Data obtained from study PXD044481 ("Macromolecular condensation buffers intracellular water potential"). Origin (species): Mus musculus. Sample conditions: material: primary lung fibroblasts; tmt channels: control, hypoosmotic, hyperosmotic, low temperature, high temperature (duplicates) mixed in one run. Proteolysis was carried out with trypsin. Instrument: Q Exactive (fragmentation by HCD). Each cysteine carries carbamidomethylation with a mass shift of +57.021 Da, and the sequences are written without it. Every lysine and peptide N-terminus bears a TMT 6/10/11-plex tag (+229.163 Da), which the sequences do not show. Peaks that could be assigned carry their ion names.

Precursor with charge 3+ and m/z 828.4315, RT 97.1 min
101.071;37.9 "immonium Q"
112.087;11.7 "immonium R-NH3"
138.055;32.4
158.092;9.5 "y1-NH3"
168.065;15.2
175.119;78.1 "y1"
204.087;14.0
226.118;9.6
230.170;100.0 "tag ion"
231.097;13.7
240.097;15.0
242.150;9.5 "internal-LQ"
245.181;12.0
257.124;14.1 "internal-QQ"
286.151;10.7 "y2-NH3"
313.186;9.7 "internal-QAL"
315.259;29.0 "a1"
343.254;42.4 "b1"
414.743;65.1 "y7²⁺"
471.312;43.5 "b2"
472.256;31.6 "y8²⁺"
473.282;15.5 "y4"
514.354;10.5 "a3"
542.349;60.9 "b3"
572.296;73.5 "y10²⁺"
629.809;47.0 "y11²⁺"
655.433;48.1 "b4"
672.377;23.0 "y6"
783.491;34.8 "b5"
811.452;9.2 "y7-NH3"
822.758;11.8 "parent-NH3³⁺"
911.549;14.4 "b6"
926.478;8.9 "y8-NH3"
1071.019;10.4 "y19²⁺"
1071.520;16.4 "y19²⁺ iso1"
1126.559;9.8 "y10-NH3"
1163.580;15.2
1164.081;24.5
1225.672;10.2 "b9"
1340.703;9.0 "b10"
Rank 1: IQALQQQADDAEDRAQGLQR [near certain, 99%]
PTMs: only the fixed ones
Chemical formula: C99[13C]4H172N33[15N]O37
Precursor mass error: -0.0 ppm
Matched intensity: 86%
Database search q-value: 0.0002
Source protein: Tropomyosin alpha-4 chain (Tpm4, Q6IRU2)
Location: 14-33
Measured neutral mass: 2482.273 Da
Residues the ladder does not order: Q7-D9, A11-E12, A15-Q16, G17-Q19